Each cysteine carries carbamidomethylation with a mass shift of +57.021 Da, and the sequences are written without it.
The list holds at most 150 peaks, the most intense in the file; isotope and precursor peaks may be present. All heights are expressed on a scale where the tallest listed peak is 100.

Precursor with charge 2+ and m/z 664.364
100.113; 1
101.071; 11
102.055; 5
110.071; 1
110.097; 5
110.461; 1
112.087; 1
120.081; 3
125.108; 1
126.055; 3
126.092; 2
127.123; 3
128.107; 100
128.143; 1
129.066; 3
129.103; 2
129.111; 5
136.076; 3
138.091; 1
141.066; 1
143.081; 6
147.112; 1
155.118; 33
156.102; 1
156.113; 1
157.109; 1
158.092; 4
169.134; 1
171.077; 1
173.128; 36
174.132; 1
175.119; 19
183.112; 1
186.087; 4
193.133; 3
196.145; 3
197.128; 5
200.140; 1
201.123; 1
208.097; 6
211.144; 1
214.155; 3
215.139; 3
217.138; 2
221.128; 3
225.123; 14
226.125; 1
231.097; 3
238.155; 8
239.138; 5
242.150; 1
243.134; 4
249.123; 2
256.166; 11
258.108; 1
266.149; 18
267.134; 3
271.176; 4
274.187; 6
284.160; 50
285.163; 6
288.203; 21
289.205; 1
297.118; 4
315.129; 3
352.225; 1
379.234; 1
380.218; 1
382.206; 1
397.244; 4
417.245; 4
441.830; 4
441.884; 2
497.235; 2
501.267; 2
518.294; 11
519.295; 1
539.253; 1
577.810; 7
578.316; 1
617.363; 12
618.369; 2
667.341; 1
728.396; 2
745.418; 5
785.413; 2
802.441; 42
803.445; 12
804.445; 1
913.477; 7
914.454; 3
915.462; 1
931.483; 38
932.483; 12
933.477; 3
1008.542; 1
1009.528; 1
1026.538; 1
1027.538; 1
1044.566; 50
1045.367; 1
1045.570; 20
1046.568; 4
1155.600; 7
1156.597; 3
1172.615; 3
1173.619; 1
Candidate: (ac)-LQLEGQVTELR
P(correct): 0.80
Other candidates: something else - 0.20
Peak annotations: 101.071 immonium Q, 102.055 immonium E, 112.087 immonium R-NH3, 128.107 a1, 156.102 b1, 157.109 y1-H2O, 158.092 y1-NH3, 173.128 VT-CO internal, 174.132 VT-CO internal M+1, 175.119 y1, 183.112 VT-H2O internal, 186.087 GQ internal, 201.123 VT internal, 214.155 QL-CO internal, 215.139 LE-CO internal, 225.123 LE-H2O internal, 226.125 LE-H2O internal M+1, 231.097 TE internal, 242.150 QL internal, 243.134 LE internal, 256.166 a2, 266.149 b2-H2O, 267.134 b2-NH3, 271.176 y2-NH3, 284.160 b2, 285.163 b2 M+1, 288.203 y2, 289.205 y2 M+1, 297.118 EGQ-H2O internal, 315.129 EGQ internal, 379.234 b3-H2O, 380.218 b3-NH3, 397.244 b3, 417.245 y3, 501.267 y4-NH3, 518.294 y4, 519.295 y4 M+1, 577.810 y10-H2O²⁺, 578.316 y10-H2O²⁺ M+1, 617.363 y5, 618.369 y5 M+1, 728.396 y6-NH3, 745.418 y6, 785.413 y7-NH3, 802.441 y7, 803.445 y7 M+1, 804.445 y7 M+2, 913.477 y8-H2O, 914.454 y8-NH3, 915.462 y8-NH3 M+1, 931.483 y8, 932.483 y8 M+1, 1027.538 y9-NH3, 1044.566 y9, 1045.570 y9 M+1, 1046.568 y9 M+2, 1155.600 y10-NH3, 1156.597 y10-NH3 M+1

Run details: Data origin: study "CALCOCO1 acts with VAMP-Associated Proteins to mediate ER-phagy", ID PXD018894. The sample comes from Homo sapiens. The sample: strain: Flp-In T-REx HEK293; material: cell lysate; genotype: stable expression of EGFP-CALCOCO1; treatment: bait: EGFP-CALCOCO1; extract: GFP immunoprecipitate. The proteins were cleaved with trypsin. Fragmentation: HCD; instrument: Q Exactive.